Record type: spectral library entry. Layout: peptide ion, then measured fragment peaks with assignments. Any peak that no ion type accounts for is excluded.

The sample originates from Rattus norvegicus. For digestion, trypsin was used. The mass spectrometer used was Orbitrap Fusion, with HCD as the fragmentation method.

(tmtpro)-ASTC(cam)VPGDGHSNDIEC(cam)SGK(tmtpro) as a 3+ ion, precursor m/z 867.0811
167.093 102 GH-CO internal
195.088 193 GH internal
225.098 53 HS internal
264.109 51 GHS-H2O internal
270.108 91 PGD internal
282.120 62 GHS internal
305.214 221 cleaved tag
317.109 87 SND internal
327.130 97 PGDG internal
348.256 161 a1
376.251 518 b1
451.320 223 y1
454.169 83 HSND internal
463.283 279 b2
464.189 212 PGDGH internal
508.341 344 y2
546.321 133 b3-H2O
551.220 56 PGDGHS internal
564.331 248 b3
595.373 387 y3
643.811 66 b10^2
696.367 276 a4
706.351 163 b4-H2O
724.362 999 b4
755.404 361 y4
792.856 64 b13-H2O^2
795.436 391 a5
801.861 118 b13^2
823.430 843 b5
884.447 295 y5
997.531 169 y6
1092.531 154 b8
1112.558 85 y7
1149.552 126 b9
1226.601 52 y8
1227.606 55 y8+i
1313.632 113 y9
How sure: 0.99